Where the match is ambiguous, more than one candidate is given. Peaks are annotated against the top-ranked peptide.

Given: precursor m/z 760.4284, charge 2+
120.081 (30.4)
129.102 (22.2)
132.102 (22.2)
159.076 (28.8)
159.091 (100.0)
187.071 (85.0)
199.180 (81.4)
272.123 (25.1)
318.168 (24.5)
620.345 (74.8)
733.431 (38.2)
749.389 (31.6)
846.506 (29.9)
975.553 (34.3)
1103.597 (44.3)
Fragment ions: 132.102 is y1, 159.076 is int. DA-CO, 187.071 is int. DA, 199.180 is a2, 272.123 is int. GVD, 318.168 is y3, 620.345 is b6, 733.431 is b7, 846.506 is b8, 975.553 is b9, 1103.597 is b11
Assignment: LLGAQHLIEAGVDAL (strong)
Modified residues: none; Precursor mass error: +1.1 ppm; Intensity explained: 73%; Protein's organism: Saccharomyces cerevisiae; Order taken from the database: L1-H6, A10-G11, D13-A14

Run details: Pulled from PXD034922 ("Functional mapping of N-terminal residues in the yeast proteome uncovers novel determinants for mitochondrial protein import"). The origin of the sample is Saccharomyces cerevisiae. Recorded for this sample: strain: BY4741; material: cells; genotype: ARD1-protein A tagged; treatment: bait Ard1p (NatA); extract: IgG affinity purification of translating ribosomes (sel-TRAP). The peptides come from proteins digested with trypsin. Instrument used: Q Exactive. Fragmentation used: HCD.